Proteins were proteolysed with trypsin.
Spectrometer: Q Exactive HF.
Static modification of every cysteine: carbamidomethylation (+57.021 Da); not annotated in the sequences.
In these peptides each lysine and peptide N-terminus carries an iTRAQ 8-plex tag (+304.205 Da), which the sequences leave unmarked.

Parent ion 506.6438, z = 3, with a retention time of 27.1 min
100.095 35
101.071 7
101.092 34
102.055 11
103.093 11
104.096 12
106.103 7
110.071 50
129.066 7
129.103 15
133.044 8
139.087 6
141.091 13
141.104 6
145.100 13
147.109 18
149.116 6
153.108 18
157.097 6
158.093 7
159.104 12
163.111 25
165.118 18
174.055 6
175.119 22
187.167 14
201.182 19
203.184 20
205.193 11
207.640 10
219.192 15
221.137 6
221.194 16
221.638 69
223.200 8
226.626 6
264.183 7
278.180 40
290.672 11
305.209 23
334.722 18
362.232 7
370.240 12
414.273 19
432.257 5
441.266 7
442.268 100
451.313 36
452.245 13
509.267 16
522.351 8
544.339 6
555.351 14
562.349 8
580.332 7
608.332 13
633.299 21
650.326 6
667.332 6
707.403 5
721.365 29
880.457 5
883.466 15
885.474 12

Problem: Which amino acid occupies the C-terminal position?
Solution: K, lysine.

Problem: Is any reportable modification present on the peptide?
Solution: No, none to report.

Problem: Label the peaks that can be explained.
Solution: 451.313 (y1 +K), 442.268 (b1 +H), 221.638 (b1++), 555.351 (b2 +I), 278.180 (b2++), 334.722 (b3++ +L), 370.240 (b4++ +A), 562.349 (y2-NH3), 414.273 (a1), 101.071 (imm(Q)), 102.055 (imm(E)), 110.071 (imm(H)), 305.209 (tag ion)

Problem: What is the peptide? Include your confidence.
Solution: HILAAEQK [90%]

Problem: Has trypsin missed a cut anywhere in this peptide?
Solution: Missed sites: 0.

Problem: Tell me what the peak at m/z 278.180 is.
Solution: The peak at m/z 278.180 is assigned to b2++, which represents the first 2 residues (HI), charge 2+.

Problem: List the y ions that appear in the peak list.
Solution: y1.